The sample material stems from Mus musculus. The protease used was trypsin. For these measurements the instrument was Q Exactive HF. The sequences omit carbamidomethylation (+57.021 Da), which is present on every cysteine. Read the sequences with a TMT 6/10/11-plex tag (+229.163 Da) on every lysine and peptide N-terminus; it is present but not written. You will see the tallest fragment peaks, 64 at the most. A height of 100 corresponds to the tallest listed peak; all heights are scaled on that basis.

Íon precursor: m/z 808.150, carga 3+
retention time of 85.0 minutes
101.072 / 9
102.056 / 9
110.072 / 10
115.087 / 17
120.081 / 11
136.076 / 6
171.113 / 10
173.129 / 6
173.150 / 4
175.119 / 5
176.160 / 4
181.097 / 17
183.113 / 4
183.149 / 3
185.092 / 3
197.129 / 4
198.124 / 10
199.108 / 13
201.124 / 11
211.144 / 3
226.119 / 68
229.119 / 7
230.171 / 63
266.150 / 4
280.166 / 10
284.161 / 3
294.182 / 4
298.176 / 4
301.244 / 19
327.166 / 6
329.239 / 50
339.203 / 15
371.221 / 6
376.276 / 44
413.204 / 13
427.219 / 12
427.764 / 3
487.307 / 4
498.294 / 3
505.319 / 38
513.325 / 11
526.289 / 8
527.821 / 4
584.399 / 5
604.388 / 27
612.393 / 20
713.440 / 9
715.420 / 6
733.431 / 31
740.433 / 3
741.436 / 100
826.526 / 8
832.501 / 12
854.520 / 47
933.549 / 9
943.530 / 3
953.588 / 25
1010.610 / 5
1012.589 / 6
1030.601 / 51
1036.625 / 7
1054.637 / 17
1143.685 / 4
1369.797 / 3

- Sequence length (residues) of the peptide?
  A total of 18 residues.

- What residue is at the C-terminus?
  Lysine (K).

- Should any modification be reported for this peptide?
  Nope.

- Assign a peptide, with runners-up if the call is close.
  VPSVEIVTPQLPTVEVEK - very high, 99%

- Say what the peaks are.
  * 101.07 = imm(Q)
* 102.06 = imm(E)
* 171.11 = internal-TP-CO
* 173.13 = internal-VT-CO
* 181.10 = internal-TP-H2O
* 183.11 = internal-VT-H2O
* 183.15 = internal-LP-CO
* 185.09 = internal-PS
* 198.12 = internal-PQ-CO
* 199.11 = internal-TP
* 201.12 = internal-VT
* 211.14 = internal-LP
* 226.12 = internal-PQ
* 229.12 = internal-VE
* 230.17 = cleaved tag
* 266.15 = internal-PSV-H2O
* 280.17 = internal-VTP-H2O
* 284.16 = internal-PSV
* 294.18 = y3-NH3 2+
* 298.18 = internal-VTP
* 301.24 = a1
* 327.17 = internal-TPQ
* 329.24 = b1
* 339.20 = internal-PQL
* 376.28 = y1
* 413.20 = internal-PSVE
* 427.22 = internal-PTVE
* 487.31 = y2-H2O
* 505.32 = y2
* 513.33 = b3
* 526.29 = internal-PSVEI
* 584.40 = a4
* 604.39 = y3
* 612.39 = b4
* 713.44 = a5
* 715.42 = y4-H2O
* 733.43 = y4
* 741.44 = b5
* 826.53 = a6
* 832.50 = y5
* 854.52 = b6
* 933.55 = y6
* 953.59 = b7
* 1012.59 = y7-H2O
* 1030.60 = y7
* 1036.63 = b8-H2O
* 1054.64 = b8
* 1143.69 = y8

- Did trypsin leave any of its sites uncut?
  The peptide contains none.